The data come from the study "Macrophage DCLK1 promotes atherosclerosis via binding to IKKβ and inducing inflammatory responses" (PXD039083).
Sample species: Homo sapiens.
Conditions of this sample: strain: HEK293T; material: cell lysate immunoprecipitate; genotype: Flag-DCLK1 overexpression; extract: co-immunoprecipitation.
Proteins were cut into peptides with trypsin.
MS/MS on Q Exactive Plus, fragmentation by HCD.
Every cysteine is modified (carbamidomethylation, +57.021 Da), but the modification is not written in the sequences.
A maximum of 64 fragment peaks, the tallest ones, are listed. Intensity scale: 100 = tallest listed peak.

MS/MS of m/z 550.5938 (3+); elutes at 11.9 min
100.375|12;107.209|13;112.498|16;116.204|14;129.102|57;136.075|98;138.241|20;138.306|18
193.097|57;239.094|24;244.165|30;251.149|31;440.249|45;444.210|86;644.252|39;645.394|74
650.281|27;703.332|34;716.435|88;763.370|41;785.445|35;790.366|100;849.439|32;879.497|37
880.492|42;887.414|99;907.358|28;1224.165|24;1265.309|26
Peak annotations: 244.165 -> y(2) +PK, 703.332 -> y(6), 790.366 -> y(7) +S, 887.414 -> y(8) +P, 444.210 -> y(8) 2+, 650.281 -> b(6), 763.370 -> b(7) +L, 129.102 -> y(1)-H2O, 644.252 -> internal-PSESNE
Peptide matches: {"TKDM(+15.99)ASLPSESNEPK": "very likely, 90%"}
Chemical formula: C67H112N18O28S
Bonds covered: 5 of 14
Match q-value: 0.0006
Source protein: SEC23-interacting protein (SEC23IP, Q9Y6Y8)
Observed mass: 1648.760 Da